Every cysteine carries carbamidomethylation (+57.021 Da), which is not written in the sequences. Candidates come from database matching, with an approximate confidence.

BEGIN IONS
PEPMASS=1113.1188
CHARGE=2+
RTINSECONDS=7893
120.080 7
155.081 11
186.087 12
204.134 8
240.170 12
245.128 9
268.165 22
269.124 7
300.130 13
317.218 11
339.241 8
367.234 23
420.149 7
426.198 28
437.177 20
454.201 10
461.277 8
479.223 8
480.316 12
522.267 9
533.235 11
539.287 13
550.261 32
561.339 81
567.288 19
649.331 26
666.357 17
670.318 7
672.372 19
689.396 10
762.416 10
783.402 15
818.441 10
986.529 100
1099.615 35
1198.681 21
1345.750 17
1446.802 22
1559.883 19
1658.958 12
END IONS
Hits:
- ANNPGIVLTFVLPAEQPFLGK [high]
Formula: C105H165N25O28; Theoretical neutral mass: 2224.2256 Da; From protein: Probable ATP-dependent RNA helicase DDX56 (Ddx56, Q9D0R4); Position in protein: 379-399; Observed mass: 2224.223 Da; Residues the ladder does not order: A1-N2, P4-G5, P13-A14, P17-F18, G20-K21
Peak identities: y2 +GK (204.134); y3 +L (317.218); y5 +PF (561.339); y6 +Q (689.396); y7 +E (818.441); y9 +PA (986.529); y10 +L (1099.615); y11 +V (1198.681); y12 +F (1345.750); y13 +T (1446.802); y14 +L (1559.883); y15 +V (1658.958); b2 +AN (186.087); b3 +N (300.130); b5 +PG (454.201); b6 +I (567.288); b7 +V (666.357); y6-NH3 (672.372); b5-NH3 (437.177); b6-NH3 (550.261); b7-NH3 (649.331); b8-NH3 (762.416); internal PG (155.081); internal PF (245.128); internal PGI (268.165); internal NPG (269.124); internal PGIV (367.234); internal PAEQ (426.198); internal VLTF (461.277); internal PGIVL (480.316); internal PAEQPF (670.318); imm(F) (120.080)

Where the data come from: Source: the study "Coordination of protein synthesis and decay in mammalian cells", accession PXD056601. Derived from Mus musculus. The sample was digested using trypsin. Recorded with HCD fragmentation (instrument: Orbitrap Exploris 480).